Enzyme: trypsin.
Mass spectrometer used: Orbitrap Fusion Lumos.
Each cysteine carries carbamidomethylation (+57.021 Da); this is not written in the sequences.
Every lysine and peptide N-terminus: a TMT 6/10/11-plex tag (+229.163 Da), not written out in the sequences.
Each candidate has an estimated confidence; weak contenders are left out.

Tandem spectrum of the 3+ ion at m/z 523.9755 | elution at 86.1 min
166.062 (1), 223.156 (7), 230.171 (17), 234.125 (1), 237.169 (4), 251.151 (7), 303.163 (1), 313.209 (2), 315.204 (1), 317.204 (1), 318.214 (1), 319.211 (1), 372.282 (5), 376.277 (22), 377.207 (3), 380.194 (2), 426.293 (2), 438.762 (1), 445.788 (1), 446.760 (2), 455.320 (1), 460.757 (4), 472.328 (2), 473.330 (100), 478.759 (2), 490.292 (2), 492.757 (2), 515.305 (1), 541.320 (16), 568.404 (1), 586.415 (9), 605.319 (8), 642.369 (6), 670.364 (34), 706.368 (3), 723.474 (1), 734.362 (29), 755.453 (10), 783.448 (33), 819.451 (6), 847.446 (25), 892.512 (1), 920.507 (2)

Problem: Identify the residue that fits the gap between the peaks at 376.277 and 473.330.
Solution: Spacing 97.053 -> proline (P), residue mass 97.053.

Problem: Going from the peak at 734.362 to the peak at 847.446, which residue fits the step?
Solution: The distance between the peaks is 113.084, which fits the residue mass of leucine or isoleucine (L/I), 113.084.

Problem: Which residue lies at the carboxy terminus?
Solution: K, that is, lysine.

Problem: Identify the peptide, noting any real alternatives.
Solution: M(ox)IDELHLPK
Certainty: 0.99

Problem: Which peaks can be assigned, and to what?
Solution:
y(1) 376.277
y(2) 473.330
y(2)(2+) 237.169
y(3) 586.415
y(4) 723.474
b(1) 377.207
b(2) 490.292
b(3) 605.319
b(4) 734.362
b(5) 847.446
b(6)(2+) 492.757
y(2)-H2O 455.320
y(3)-H2O 568.404
b(2)-CH4SO 426.293
b(3)-CH4SO 541.320
b(4)-CH4SO 670.364
b(5)-CH4SO 783.448
b(6)-CH4SO 920.507
a(4) 706.368
a(5) 819.451
int(LH-CO) 223.156
int(LH) 251.151
int(ELH) 380.194
whole tag 230.171